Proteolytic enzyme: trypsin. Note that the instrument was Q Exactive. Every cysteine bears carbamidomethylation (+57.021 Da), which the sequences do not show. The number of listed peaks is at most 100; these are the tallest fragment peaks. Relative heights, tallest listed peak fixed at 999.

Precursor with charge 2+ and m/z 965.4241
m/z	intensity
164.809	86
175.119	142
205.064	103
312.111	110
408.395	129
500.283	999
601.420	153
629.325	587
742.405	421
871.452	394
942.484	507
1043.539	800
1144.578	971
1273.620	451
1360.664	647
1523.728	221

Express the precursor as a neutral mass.
With 1.00728 as the proton mass, (m/z − 1.00728) × 2 = 1928.834 Da.

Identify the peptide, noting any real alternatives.
  GM(+15.99)SDYSETTAEIEPVER | 0.99

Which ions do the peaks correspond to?
y1 +R	175.12
y4 +PVE	500.28
y5 +E	629.33
y6 +I	742.41
y7 +E	871.45
y8 +A	942.48
y9 +T	1043.54
y10 +T	1144.58
y11 +E	1273.62
y12 +S	1360.66
y13 +Y	1523.73
b2 +GM(+15.99)	205.06

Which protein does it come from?
Titin (Ttn, A2ASS6), residues 31213 to 31229.